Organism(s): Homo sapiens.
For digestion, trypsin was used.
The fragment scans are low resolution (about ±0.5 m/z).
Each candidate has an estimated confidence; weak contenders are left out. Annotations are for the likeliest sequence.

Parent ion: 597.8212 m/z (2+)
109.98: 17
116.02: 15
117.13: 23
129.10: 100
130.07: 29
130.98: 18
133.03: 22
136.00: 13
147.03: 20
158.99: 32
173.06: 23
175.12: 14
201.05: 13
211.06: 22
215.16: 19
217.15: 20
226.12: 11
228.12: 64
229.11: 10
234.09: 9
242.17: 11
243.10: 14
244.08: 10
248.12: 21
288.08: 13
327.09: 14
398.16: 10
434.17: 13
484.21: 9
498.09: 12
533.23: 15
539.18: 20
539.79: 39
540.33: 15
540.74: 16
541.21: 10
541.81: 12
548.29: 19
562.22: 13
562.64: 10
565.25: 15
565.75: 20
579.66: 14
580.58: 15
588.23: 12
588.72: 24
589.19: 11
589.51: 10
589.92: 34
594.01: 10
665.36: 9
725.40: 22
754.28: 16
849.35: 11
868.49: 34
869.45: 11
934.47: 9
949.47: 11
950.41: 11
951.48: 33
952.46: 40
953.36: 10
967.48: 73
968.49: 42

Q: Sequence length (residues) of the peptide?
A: A total of 10 residues.

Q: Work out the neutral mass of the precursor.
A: Applying (m/z − 1.00728) × 2 yields 1193.628 Da.

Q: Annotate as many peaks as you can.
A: 129.10 [y1-18], 136.00 [imm. Y], 147.03 [y1], 211.06 [b2-17], 228.12 [b2], 248.12 [y2], 327.09 [b3], 434.17 [y4], 484.21 [y8(2+)], 548.29 [y9(2+)], 562.22 [y5], 588.72 [precursor-18(2+)], 725.40 [y6], 868.49 [y7], 869.45 [y7 M+1], 949.47 [y8-18], 967.48 [y8], 968.49 [y8 M+1]

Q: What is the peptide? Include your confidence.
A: VQVE(me)YKGETK, probability 90%

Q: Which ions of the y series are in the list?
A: y1, y2, y4, y5, y6, y7, y8 and y9.

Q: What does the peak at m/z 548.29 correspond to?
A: The peak at m/z 548.29 comes from y9(2+), that is, the last 9 residues (QVEYKGETK), charge 2+.

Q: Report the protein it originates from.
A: Heat shock-related 70 kDa protein 2 (HSPA2, P54652), residues 104 to 113 (not unique: other genes encoding it, 1).